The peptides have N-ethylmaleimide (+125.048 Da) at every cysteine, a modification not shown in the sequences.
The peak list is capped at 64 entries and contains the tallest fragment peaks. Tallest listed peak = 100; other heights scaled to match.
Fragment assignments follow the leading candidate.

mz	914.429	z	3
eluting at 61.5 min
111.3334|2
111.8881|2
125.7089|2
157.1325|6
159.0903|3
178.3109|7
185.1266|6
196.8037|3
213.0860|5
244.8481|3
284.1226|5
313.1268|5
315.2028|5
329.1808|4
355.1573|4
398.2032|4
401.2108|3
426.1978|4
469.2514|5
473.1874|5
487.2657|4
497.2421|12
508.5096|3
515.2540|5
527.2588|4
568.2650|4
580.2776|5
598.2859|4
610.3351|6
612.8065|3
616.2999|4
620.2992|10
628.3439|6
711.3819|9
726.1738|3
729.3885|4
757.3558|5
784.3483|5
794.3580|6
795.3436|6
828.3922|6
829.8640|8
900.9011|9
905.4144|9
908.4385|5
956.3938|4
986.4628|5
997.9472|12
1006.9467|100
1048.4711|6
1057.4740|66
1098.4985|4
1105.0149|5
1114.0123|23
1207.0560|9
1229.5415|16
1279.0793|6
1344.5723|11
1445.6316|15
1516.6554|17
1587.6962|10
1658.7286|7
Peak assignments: a2 (157.1325), Imm-W (159.0903), b2 (185.1266), internal PD (213.0860), internal PDA (284.1226), b4 (329.1808), internal PDAA (355.1573), internal PDAAA (426.1978), a5 (487.2657), b5-H2O (497.2421), b5 (515.2540), b6-H2O (610.3351), y7 (620.2992), b6 (628.3439), b7-H2O (711.3819), b7 (729.3885), y8 (757.3558), y18²⁺ (794.3580), y9 (828.3922), y19²⁺ (829.8640), y21²⁺ (900.9011), y11 (986.4628), y23-H2O²⁺ (997.9472), y23²⁺ (1006.9467), y24-H2O²⁺ (1048.4711), y24²⁺ (1057.4740), y25-H2O²⁺ (1105.0149), y25²⁺ (1114.0123), y26²⁺ (1207.0560), y14 (1229.5415), y28²⁺ (1279.0793), y15 (1344.5723), y16 (1445.6316), y17 (1516.6554), y18 (1587.6962), y19 (1658.7286)
Match: ALGSWLTPDAAAAATDGDAASAHGNGSASK
Match confidence: 0.99
Share of listed intensity explained: 80%; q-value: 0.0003; Source protein: Proteophosphoglycan ppg4 (FGENESH: predicted gene_7.513, A0A0K3CHZ7); Organism: Rhodotorula toruloides; Observed mass: 2740.265 Da

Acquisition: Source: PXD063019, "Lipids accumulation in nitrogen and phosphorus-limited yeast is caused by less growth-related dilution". Organisms in this study: Yarrowia lipolytica and Rhodotorula toruloides. The sample: strain: IFO0880; material: cells; method: label-free data-dependent acquisition, Orbitrap Fusion Lumos. Proteins were digested with trypsin. Fragmentation technique: HCD.